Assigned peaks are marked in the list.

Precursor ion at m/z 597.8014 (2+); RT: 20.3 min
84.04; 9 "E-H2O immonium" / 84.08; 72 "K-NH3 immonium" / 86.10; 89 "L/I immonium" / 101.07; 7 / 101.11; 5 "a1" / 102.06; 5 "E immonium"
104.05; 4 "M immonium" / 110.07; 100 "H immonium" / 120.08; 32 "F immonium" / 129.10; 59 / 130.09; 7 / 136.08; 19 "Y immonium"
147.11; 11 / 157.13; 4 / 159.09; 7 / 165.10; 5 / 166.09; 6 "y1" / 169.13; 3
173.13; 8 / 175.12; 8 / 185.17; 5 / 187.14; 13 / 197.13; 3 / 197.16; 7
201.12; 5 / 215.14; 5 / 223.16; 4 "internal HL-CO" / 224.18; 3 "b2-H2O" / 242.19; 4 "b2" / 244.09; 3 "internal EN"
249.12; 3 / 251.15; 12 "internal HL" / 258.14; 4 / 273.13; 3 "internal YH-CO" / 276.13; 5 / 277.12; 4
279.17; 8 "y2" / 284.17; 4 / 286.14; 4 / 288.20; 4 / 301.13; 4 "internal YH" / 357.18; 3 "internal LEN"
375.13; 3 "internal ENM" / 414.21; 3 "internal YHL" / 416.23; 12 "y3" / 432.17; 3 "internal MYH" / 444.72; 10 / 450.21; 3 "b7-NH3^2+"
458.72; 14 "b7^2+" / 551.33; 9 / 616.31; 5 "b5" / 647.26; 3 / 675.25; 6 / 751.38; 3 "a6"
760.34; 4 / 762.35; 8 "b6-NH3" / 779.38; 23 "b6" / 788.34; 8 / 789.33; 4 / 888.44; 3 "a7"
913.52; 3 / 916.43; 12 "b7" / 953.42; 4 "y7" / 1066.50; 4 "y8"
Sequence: KLENMYHLF (very high, 99%)
Formula: C56H83N13O14S
Monoisotopic mass: 1193.5903 Da
Error: -1.7 ppm
Explained intensity: 68%
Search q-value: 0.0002
From protein: Spectrin beta chain, erythrocytic (SPTB, P11277)
Stretches of unproven order: E3-M5

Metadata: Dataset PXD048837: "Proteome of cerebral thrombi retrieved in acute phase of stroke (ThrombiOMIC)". This sample is of Homo sapiens origin. Sample details: material: cerebral thrombus; clinical group: acute ischemic stroke with large vessel occlusion; treatment: mechanical thrombectomy; extract: gel portion 130-40 kDa, in-gel tryptic digest. The sample was digested using trypsin. Instrument: Q Exactive; fragmentation: HCD.